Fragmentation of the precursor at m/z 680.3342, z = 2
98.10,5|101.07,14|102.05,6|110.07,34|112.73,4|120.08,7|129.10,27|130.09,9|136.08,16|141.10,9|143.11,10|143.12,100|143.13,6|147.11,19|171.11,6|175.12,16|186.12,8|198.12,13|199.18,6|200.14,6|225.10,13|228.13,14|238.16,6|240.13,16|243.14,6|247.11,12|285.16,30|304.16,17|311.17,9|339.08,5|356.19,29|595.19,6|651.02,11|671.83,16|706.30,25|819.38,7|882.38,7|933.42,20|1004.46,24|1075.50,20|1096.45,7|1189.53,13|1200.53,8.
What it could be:
#1 [+57.0215]-INAANIATDDER (good, 85%)
Modified residues: carbamidomethylation on the N-terminus | Chemical formula: C54H90N18O23 | Explained intensity: 52% | Residues the ladder does not order: A7-D10
Annotated peaks: 175.12 (y1) | 304.16 (y2) | 706.30 (y6) | 819.38 (y7) | 933.42 (y8) | 1004.46 (y9) | 1075.50 (y10) | 1189.53 (y11) | 171.11 (b1) | 285.16 (b2) | 356.19 (b3) | 143.12 (a1) | 200.14 (internal NI-CO) | 228.13 (internal NI) | 102.05 (imm E)

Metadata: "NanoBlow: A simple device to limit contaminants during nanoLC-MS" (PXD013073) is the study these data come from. The sample is from Mus musculus. Conditions of this sample: material: brain tryptic digest; dose: 100 ng peptide injected. The digest was prepared with trypsin. The instrument in this experiment was Q Exactive; ions were fragmented by HCD.